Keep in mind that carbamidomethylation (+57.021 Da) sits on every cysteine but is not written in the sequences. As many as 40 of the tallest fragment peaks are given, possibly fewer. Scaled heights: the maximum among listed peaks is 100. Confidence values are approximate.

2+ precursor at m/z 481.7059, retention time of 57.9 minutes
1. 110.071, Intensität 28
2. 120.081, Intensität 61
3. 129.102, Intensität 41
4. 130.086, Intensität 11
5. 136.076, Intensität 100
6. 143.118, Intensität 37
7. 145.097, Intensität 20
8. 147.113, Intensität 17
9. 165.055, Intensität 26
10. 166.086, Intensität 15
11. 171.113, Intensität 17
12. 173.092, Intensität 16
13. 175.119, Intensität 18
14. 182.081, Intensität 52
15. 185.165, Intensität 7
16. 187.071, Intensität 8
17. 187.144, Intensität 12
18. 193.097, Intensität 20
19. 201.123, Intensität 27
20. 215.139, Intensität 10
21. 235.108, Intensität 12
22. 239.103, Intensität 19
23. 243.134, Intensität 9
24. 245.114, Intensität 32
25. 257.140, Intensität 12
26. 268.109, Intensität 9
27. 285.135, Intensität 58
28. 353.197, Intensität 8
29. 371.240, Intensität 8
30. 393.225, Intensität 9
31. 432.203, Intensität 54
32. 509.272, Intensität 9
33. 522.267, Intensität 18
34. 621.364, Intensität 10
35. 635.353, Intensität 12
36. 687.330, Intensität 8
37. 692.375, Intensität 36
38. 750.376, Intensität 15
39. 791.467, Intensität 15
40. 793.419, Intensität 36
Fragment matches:
y1 182.081
y2 239.103
b2 285.135
b3 432.203
a2 257.140
internal EG 187.071
Imm-H 110.071
Imm-F 120.081
Imm-Y 136.076
Best candidate: FHFYEGY
Match probability: 0.90
Modified residues: none; Formula: C49H55N9O12; Calculated mass: 961.3970 Da; Share of listed intensity explained: 42%; Bonds covered: 4 of 6; Cleavage: one end was not made by the enzyme; Residues the ladder does not order: F1-H2, Y4-E5

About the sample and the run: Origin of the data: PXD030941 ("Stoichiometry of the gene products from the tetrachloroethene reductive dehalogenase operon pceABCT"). The digest was prepared with trypsin. Spectrometer: Orbitrap Exploris 480.